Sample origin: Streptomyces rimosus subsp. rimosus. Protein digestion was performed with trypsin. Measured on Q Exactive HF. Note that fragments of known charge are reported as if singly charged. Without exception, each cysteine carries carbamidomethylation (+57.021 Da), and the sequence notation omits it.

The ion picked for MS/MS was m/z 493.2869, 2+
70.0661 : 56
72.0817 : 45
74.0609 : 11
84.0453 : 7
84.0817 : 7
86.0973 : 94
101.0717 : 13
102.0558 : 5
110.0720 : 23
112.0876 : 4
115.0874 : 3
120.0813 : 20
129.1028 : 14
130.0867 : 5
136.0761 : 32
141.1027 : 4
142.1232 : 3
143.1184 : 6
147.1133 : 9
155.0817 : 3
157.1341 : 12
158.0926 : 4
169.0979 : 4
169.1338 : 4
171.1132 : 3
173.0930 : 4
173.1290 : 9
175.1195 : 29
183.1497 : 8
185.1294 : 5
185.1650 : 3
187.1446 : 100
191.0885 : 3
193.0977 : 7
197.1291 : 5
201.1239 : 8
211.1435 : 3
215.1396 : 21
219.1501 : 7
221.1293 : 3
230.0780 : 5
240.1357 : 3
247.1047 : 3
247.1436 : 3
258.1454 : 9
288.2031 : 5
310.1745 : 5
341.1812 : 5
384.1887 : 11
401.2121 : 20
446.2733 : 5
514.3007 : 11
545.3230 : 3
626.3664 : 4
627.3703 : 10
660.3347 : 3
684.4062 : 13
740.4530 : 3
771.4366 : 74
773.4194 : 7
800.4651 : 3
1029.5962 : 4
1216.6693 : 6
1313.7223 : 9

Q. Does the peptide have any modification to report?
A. No modification to report.

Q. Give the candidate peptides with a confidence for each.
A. TLSGLLPER (prob. 99%)

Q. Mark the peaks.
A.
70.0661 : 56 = imm(P)
72.0817 : 45 = unassigned
74.0609 : 11 = a1
84.0453 : 7 = imm(E-H2O)
84.0817 : 7 = unassigned
86.0973 : 94 = imm(L/I)
101.0717 : 13 = unassigned
102.0558 : 5 = imm(E)
110.0720 : 23 = unassigned
112.0876 : 4 = imm(R-NH3)
115.0874 : 3 = unassigned
120.0813 : 20 = unassigned
129.1028 : 14 = unassigned
130.0867 : 5 = unassigned
136.0761 : 32 = unassigned
141.1027 : 4 = unassigned
142.1232 : 3 = unassigned
143.1184 : 6 = int GL-CO
147.1133 : 9 = unassigned
155.0817 : 3 = unassigned
157.1341 : 12 = unassigned
158.0926 : 4 = y1-NH3
169.0979 : 4 = unassigned
169.1338 : 4 = unassigned
171.1132 : 3 = int GL
173.0930 : 4 = unassigned
173.1290 : 9 = int LS-CO
175.1195 : 29 = y1
183.1497 : 8 = int LP-CO
185.1294 : 5 = unassigned
185.1650 : 3 = unassigned
187.1446 : 100 = a2
191.0885 : 3 = unassigned
193.0977 : 7 = unassigned
197.1291 : 5 = b2-H2O
201.1239 : 8 = int LS
211.1435 : 3 = int LP
215.1396 : 21 = b2
219.1501 : 7 = unassigned
221.1293 : 3 = unassigned
230.0780 : 5 = unassigned
240.1357 : 3 = int LSG-H2O
247.1047 : 3 = unassigned
247.1436 : 3 = unassigned
258.1454 : 9 = int LSG
288.2031 : 5 = unassigned
310.1745 : 5 = unassigned
341.1812 : 5 = b4-H2O
384.1887 : 11 = y3-NH3
401.2121 : 20 = y3
446.2733 : 5 = unassigned
514.3007 : 11 = y4
545.3230 : 3 = unassigned
626.3664 : 4 = unassigned
627.3703 : 10 = unassigned
660.3347 : 3 = unassigned
684.4062 : 13 = y6
740.4530 : 3 = unassigned
771.4366 : 74 = y7
773.4194 : 7 = unassigned
800.4651 : 3 = unassigned
1029.5962 : 4 = unassigned
1216.6693 : 6 = unassigned
1313.7223 : 9 = unassigned